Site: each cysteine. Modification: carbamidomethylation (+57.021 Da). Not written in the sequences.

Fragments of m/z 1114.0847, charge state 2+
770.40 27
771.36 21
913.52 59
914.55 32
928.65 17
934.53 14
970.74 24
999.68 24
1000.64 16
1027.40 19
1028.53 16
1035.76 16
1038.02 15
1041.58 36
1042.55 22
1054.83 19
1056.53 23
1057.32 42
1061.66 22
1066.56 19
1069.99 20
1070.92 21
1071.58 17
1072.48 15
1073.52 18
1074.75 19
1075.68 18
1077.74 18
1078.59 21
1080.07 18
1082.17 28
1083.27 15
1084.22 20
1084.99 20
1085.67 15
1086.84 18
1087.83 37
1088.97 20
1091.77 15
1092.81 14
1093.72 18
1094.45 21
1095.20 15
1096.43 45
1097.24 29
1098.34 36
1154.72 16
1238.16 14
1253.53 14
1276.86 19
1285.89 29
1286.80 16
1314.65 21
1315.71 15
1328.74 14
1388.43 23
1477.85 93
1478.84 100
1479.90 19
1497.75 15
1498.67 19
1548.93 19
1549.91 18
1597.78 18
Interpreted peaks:
928.65 → y9
934.53 → b9
1056.53 → y20(2+)
1071.58 → b10
1477.85 → y14
1478.84 → y14 13C
1497.75 → b14
1548.93 → y15
1549.91 → y15 13C
Candidates: {"N(deam)LSYEAAPSHEVVVVVQSVAK": "35%"}
Precursor neutral mass: 2226.155 Da

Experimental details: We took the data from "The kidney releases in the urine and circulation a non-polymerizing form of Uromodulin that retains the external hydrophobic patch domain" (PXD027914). Source species: Homo sapiens. Recorded for this sample: method: Orbitrap Fusion Lumos, trypsin digest, CID. Proteolysis: trypsin. For these spectra the fragmentation method was CID. Expect fragment mass errors of up to 0.5 m/z.